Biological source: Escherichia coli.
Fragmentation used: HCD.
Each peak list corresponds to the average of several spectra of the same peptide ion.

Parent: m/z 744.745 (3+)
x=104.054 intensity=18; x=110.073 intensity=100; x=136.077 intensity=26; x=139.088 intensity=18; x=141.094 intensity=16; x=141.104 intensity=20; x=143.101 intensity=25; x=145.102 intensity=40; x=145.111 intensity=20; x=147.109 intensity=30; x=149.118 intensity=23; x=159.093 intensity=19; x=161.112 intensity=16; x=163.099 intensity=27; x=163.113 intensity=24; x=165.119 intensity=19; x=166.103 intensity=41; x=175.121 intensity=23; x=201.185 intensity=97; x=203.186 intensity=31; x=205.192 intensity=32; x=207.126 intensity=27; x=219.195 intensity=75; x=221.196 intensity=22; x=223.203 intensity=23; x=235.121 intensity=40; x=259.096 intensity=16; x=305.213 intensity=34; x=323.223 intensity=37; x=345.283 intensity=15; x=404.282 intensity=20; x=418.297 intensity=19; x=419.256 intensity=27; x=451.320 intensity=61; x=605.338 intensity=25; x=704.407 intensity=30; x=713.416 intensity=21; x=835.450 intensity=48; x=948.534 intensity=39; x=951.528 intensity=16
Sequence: [iTRAQ8plex]-NWVMIPHVTHFDK[iTRAQ8plex] (confident, 99%)
Formula: C90[13C]14H158N26[15N]2O24S | Theoretical neutral mass: 2231.2135 Da | From protein: Dihydrolipoyllysine-residue acetyltransferase component of pyruvate dehydrogenase complex (aceF, P06959)
Explained peaks:
| m/z | ion |
|---|---|
| 104.054 | M immonium |
| 110.073 | H immonium |
| 159.093 | W immonium |
| 305.213 | whole tag |
| 419.256 | b1 |
| 451.320 | y1 |
| 605.338 | b2 |
| 704.407 | b3 |
| 713.416 | y3 |
| 835.450 | b4 |
| 948.534 | b5 |
| 951.528 | y5 |